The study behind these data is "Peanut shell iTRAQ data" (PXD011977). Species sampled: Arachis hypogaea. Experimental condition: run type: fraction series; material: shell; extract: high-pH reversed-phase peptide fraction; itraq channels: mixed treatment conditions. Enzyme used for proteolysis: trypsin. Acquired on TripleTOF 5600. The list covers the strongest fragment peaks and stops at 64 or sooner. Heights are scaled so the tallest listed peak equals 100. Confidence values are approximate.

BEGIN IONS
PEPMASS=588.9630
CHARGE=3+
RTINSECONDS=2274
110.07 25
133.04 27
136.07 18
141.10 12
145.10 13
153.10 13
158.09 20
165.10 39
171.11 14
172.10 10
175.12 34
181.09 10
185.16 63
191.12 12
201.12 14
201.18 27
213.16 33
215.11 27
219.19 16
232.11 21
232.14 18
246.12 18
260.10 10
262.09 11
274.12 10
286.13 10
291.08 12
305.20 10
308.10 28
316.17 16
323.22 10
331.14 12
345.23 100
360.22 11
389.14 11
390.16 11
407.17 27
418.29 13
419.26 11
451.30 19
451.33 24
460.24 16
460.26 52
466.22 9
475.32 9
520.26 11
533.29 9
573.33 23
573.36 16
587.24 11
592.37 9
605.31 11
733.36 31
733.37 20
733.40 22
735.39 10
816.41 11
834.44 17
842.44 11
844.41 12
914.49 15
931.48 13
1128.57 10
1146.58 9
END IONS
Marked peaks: y1 +R = 175.12, y2 +G = 232.14, y3 +I = 345.23, y4 +D = 460.26, y5 +L = 573.33, y6 +C[Carbamidomethyl] = 733.37, y11 = 1146.58, b2 +LV = 213.16, b3 +F = 360.22, b4 +C[Carbamidomethyl] = 520.26, b9 = 931.48, y2-NH3 = 215.11, b8-H2O = 816.41, a2 = 185.16, C[Carbamidomethyl]VA internal = 331.14, VFC[Carbamidomethyl] internal = 407.17
Sequence: LVFC[Carbamidomethyl]VAGSPTC[Carbamidomethyl]LDIGR (prob. 99%)
Chemical formula: C76H125N21O23S2
Calculated mass: 1763.8699 Da
Matched intensity: 39%
Cleavages seen: 11 of 15
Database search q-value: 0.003
Source protein: Uncharacterized protein (Ahy_B05g074262, A0A444YYD4)
Location: 153-168
Taxon: Arachis hypogaea
Measured neutral mass: 1763.867 Da